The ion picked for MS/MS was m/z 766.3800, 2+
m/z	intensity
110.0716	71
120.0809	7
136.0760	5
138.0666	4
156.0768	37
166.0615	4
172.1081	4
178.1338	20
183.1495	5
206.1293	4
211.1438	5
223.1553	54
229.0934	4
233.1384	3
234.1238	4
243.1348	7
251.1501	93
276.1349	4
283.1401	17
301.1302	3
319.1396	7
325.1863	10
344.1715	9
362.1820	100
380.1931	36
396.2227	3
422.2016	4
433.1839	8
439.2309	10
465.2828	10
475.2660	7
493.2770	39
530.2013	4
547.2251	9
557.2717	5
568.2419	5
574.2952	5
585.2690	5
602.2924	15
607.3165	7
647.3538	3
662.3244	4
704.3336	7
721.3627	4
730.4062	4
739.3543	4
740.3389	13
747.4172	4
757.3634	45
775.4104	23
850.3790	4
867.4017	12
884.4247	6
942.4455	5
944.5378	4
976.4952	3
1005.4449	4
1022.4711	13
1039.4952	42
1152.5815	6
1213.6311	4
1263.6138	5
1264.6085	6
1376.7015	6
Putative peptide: HLELPGQPLNNYH
Confidence: good, 90%
Calculated mass: 1530.7579 Da | Share of listed intensity explained: 84% | Backbone bonds with an ion: 10 of 12 | Measured neutral mass: 1530.745 Da | Residues the ladder does not order: H1-L2, P8-L9
Fragment matches:
- 110.0716: immonium H
- 136.0760: immonium Y
- 138.0666: y1-18
- 156.0768: y1
- 183.1495: LP-28 internal
- 211.1438: LP internal
- 223.1553: a2
- 229.0934: NN internal
- 233.1384: b2-18
- 243.1348: LE internal
- 251.1501: b2
- 283.1401: PGQ internal
- 301.1302: y2-18
- 319.1396: y2
- 325.1863: PLN internal
- 362.1820: b3-18
- 380.1931: b3
- 396.2227: LPGQ internal
- 433.1839: y3
- 439.2309: PLNN internal
- 465.2828: a4
- 475.2660: b4-18
- 493.2770: b4
- 530.2013: y4-17
- 547.2251: y4
- 602.2924: PLNNY internal
- 607.3165: b11(2+)
- 647.3538: b6
- 740.3389: y6-17
- 747.4172: a7
- 757.3634: y6
- 775.4104: b7
- 942.4455: y8
- 1022.4711: y9-17
- 1039.4952: y9
- 1152.5815: y10
- 1213.6311: b11
- 1263.6138: y11-18
- 1264.6085: y11-18+i
- 1376.7015: b12

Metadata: Material from Homo sapiens was analysed. Fragmented by HCD.